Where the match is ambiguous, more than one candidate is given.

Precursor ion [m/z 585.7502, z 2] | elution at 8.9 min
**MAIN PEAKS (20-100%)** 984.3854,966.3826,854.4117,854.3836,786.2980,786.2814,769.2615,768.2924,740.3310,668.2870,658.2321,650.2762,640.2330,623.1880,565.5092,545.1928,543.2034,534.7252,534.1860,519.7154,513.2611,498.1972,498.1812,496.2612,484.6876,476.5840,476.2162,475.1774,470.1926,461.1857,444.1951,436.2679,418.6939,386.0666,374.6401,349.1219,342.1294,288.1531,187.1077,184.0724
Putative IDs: {"DSNPEDQPTPA": 0.99}
Chemical formula: C47H71N13O22 | Calculated mass: 1169.4837 Da | Precursor mass error: +1.9 ppm | Bonds covered: 6 of 10 | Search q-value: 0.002 | Protein: Apolipoprotein C-III (Apoc3, P33622) | Location: 86-96 | Taxon: Mus musculus | Precursor neutral mass: 1169.486 Da | Order not shown by the fragments: D1-N3, P4-E5, P10-A11
Identified fragments:
- 342.1294: PED internal
- 668.2870: PEDQPT internal
- 187.1077: y2
- 640.2330: b6-H2O
- 854.3836: y8
- 786.2980: b7
- 543.2034: b5
- 658.2321: b6
- 984.3854: b9
- 768.2924: b7-H2O
- 769.2615: b7-NH3
- 966.3826: b9-H2O
- 288.1531: y3
- 513.2611: y5

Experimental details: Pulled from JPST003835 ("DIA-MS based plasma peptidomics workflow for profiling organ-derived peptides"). The sample comes from Mus musculus. Experimental condition: material: plasma; extract: endogenous peptide extract. Measurement was carried out with no protease digestion. The mass spectrometer was timsTOF HT.